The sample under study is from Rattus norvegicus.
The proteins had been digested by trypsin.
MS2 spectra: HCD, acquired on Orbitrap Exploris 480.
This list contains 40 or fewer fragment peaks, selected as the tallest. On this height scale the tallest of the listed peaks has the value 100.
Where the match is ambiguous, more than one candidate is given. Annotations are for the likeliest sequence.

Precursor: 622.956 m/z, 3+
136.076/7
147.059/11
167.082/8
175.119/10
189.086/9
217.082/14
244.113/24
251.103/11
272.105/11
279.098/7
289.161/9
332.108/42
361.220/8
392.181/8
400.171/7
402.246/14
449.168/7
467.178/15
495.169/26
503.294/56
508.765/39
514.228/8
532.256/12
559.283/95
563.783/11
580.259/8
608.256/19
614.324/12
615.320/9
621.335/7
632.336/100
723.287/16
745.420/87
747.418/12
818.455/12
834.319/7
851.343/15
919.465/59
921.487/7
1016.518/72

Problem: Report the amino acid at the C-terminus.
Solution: Arginine, i.e. R.

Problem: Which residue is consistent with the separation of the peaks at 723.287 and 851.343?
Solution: The match is glutamine (Q): gap 128.056, residue mass 128.059.

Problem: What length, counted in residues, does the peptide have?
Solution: Number of residues: 15.

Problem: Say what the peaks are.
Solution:
m/z 136.076: immonium Y
m/z 175.119: y1
m/z 189.086: a2
m/z 217.082: b2
m/z 244.113: internal-PC[Propionamide]-28
m/z 251.103: internal-DY-28
m/z 272.105: internal-PC[Propionamide]
m/z 279.098: internal-DY
m/z 289.161: y2
m/z 332.108: b3
m/z 392.181: internal-DYL
m/z 402.246: y3
m/z 467.178: a4
m/z 495.169: b4
m/z 503.294: y4
m/z 508.765: y8^2
m/z 563.783: y9-18^2
m/z 580.259: a5
m/z 608.256: b5
m/z 614.324: y5-18
m/z 632.336: y5
m/z 723.287: b6
m/z 745.420: y6
m/z 834.319: b7-17
m/z 851.343: b7
m/z 919.465: y7
m/z 1016.518: y8

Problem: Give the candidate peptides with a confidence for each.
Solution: TDDYLDQPC[Propionamide]LETINR (strong)

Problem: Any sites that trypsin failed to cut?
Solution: No, none.

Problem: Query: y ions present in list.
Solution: y1, y2, y3, y4, y5, y6, y7 and y8.

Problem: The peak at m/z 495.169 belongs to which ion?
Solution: The m/z 495.169 peak is b4, meaning the first 4 residues (TDDY), charge 1+.

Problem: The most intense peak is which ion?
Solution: m/z 632.336 is y5: the last 5 residues (ETINR), charge 1+.